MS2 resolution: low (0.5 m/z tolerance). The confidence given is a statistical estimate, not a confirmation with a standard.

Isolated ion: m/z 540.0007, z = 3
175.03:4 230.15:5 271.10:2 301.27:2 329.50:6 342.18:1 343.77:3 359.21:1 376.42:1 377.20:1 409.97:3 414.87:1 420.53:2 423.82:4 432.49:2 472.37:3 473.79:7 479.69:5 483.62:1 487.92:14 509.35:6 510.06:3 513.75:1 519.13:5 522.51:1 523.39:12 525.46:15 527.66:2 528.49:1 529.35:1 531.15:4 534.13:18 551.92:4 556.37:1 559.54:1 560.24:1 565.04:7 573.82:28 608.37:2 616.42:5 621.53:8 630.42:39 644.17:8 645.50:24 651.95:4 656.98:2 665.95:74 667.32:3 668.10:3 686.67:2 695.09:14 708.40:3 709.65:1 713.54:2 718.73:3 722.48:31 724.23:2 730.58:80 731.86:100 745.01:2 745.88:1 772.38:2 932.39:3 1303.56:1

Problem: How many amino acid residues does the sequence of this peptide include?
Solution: Number of residues: 10.

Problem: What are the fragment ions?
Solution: y4 (472.37), y9^2 (645.50), b1 (329.50), b4^2 (487.92), b5^2 (523.39), b7^2 (630.42), b8^2 (665.95), b9^2 (722.48), b6-18^2 (565.04), b7-18^2 (621.53), y5 or b6^2 (573.82), p-18^3 (534.13)

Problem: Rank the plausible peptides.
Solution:
* [TMT6plex]-VK[TMT6plex]C[Carbamidomethyl]QATLALR - 99%

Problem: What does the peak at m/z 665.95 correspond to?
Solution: m/z 665.95 is due to b8^2, that is, the first 8 residues (VKCQATLA), charge 2+.

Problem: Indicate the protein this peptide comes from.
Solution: Vacuolar protein 8 (VAC8, P39968), residues 267 to 276.

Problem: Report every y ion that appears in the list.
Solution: y4 and y9.

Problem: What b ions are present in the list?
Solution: b1, b4, b5, b7, b8 and b9.